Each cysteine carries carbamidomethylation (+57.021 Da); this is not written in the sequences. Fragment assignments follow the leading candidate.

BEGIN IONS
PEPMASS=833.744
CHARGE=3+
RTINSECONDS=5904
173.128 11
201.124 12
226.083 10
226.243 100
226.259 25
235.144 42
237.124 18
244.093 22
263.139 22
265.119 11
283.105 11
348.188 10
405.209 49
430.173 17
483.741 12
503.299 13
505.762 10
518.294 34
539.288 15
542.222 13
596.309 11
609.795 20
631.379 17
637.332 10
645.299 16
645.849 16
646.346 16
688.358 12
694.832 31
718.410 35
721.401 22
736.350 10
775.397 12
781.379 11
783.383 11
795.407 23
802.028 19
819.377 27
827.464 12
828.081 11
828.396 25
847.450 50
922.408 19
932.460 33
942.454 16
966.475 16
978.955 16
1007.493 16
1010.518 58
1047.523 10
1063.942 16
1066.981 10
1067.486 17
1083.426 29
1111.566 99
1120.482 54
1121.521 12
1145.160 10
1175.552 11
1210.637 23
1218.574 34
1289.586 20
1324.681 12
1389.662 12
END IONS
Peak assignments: int(VT-28) at 173.128, int(VT) at 201.124, int(NE-18) at 226.083, int(TY-28) at 237.124, int(NE) at 244.093, int(TY) at 265.119, y3 at 348.188, y4 at 405.209, y9^2 at 505.762, y5 at 518.294, b10-98^2 at 539.288, b11-98^2 at 596.309, y6 at 631.379, b11^2 at 645.299, b12-98^2 at 645.849, b12-98^2 M+1 at 646.346, b12^2 at 694.832, y7 at 718.410, b7-98 at 721.401, b13-18^2 at 736.350, b7 at 819.377, y8 at 847.450, b8 at 932.460, y9 at 1010.518, y10 at 1111.566, b10 at 1175.552, y11 at 1210.637, b11 at 1289.586, y12 at 1324.681
Potential peptides:
1. S(ph)VGREPILNENVTYESLLGSNK | 99%
Molecular formula: C104H172N29O40P
Intensity explained: 50%
Cleavages seen: 12 of 21
Measured neutral mass: 2498.210 Da
Residues whose order the peaks leave open: S1-I7, N9-E10, S20-K22

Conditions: Species: Arabidopsis thaliana. Proteins were digested with trypsin. Fragmentation was carried out by HCD, with Q Exactive as the instrument.